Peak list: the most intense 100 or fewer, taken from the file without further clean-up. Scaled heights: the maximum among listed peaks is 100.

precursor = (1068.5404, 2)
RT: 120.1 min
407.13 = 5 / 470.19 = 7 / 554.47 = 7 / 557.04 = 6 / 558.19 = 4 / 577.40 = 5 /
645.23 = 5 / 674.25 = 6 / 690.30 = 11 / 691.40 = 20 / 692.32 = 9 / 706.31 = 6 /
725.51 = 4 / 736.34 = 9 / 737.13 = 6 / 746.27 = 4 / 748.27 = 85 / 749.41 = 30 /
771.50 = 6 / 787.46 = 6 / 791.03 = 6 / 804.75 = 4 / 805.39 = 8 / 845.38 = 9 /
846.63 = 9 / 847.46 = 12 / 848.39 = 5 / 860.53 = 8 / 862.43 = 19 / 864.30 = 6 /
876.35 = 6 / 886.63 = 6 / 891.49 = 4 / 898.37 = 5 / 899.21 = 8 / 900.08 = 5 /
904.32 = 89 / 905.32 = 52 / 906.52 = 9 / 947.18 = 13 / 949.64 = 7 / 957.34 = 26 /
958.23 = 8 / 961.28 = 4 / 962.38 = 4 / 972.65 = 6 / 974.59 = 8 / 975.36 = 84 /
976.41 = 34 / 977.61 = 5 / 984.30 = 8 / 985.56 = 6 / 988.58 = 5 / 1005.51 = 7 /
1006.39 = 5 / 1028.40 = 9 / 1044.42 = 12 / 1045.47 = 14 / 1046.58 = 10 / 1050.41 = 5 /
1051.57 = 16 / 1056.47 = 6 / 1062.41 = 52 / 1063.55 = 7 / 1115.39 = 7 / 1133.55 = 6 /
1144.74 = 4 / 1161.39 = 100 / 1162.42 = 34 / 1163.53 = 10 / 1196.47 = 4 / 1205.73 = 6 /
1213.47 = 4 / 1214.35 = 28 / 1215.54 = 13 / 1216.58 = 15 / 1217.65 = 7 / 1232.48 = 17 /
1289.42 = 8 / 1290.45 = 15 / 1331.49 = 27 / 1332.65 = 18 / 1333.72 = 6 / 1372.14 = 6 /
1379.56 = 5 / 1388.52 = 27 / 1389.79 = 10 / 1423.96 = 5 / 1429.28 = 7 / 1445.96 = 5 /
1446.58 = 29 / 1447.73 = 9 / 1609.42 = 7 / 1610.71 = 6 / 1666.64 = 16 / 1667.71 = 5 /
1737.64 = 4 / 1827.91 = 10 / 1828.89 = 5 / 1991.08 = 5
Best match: ALVDAGYDGIVSAGVGNGN(-17.03)LYK
P(correct): 50%
Next best: ALVDAGYDGIVSAGVGN(-17.03)GNLYK - 20%
The fragments leave the site open.
Measured neutral mass: 2135.066 Da
Ion assignments for the first candidate: 1161.39 y12, 904.32 y9, 748.27 y7, 975.36 y10 or b10, 1062.41 y11, 905.32 y9 iso1, 1162.42 y12 iso1, 749.41 y7 iso1, 1446.58 y15, 1388.52 b15, 1331.49 y14, 957.34 b10-H2O or y10-H2O, 691.40 y6, 862.43 b9, 1332.65 y14 iso1, 1232.48 b13, 1666.64 y17, 1044.42 y11-H2O, 847.46 y8, 690.30 b7, 692.32 y6 iso1, 1447.73 y15 iso1, 805.39 b8 or y16(2+), 1289.42 b14, 470.19 b5, 1063.55 y11 iso1, 1056.47 b11-H2O, 674.25 y6-NH3, 1133.55 a12, 848.39 y8 iso1, 1667.71 y17 iso1, 1737.64 y18

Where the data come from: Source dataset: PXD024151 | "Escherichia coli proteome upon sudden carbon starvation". The biological source of the sample is Escherichia coli. Sample details: material: cells. The digest was prepared with trypsin. Precursors were fragmented using CID; instrument: LTQ Orbitrap Elite. MS2 resolution: low (0.5 m/z tolerance).